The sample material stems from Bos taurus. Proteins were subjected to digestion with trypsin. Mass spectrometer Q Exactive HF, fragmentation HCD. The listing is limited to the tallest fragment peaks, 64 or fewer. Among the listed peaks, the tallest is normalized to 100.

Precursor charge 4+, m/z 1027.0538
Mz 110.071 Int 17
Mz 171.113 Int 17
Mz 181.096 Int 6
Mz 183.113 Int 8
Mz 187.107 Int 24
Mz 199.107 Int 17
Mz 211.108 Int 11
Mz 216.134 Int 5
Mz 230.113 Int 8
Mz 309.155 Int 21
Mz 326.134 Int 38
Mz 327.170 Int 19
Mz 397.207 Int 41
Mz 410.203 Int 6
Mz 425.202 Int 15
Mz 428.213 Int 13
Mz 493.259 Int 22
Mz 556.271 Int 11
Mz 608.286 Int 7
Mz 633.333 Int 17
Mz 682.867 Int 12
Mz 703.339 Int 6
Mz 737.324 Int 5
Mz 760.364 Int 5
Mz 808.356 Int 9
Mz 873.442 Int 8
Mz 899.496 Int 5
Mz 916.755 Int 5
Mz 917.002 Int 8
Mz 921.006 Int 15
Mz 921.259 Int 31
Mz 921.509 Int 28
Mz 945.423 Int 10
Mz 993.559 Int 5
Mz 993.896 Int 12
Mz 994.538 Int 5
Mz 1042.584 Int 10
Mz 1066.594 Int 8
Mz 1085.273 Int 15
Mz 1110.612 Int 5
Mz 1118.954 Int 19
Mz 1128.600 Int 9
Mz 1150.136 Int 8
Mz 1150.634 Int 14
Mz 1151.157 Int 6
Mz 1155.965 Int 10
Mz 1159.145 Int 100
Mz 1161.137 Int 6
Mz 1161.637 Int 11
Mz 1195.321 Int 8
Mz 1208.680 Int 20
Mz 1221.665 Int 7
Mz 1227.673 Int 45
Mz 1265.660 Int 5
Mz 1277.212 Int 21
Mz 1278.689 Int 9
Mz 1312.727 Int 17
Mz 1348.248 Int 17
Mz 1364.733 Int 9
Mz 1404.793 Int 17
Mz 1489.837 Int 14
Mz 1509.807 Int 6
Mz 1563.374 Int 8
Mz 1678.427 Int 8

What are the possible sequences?
[Gln->pyro-Glu]-QVDVPTQTGAFGILAAHVPTLQVLRPGLVVVHAEDGTTSK, probability 99%

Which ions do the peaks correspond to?
110.07: Imm-H; 171.11: int GI; 181.10: int PT-H2O; 183.11: a2; 199.11: int PT; 211.11: b2; 216.13: y2-H2O; 230.11: int TQ; 326.13: b3; 397.21: a4; 425.20: b4; 428.21: int PTQT; 493.26: y5; 556.27: int PTQTGA; 608.29: y6; 737.32: y7; 945.42: y9; 993.56: y29+++; 993.90: y29+++ isotope; 994.54: y19-H2O++; 1042.58: y30+++; 1085.27: y32+++; 1110.61: y21++; 1118.95: y33+++; 1150.14: y22-H2O++; 1150.63: y22-NH3++; 1159.15: y22++; 1161.64: y34+++; 1195.32: y35+++; 1208.68: y23++; 1227.67: y36+++; 1277.21: y24++; 1312.73: y25++; 1348.25: y26++; 1404.79: y27++; 1489.84: y29++; 1563.37: y30++

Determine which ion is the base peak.
The ion y22++ accounts for m/z 1159.145: the last 22 residues (PTLQVLRPGLVVVHAEDGTTSK), charge 2+.

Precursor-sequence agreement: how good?
Calculated m/z: 1027.0575; error: -3.6 ppm.

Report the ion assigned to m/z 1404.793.
The peak at m/z 1404.793 is the ion y27++, which here means the last 27 residues (LAAHVPTLQVLRPGLVVVHAEDGTTSK), charge 2+.

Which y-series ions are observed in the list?
y5, y6, y7, y9, y21, y22, y23, y24, y25, y26, y27, y29, y30, y32, y33, y34, y35 and y36.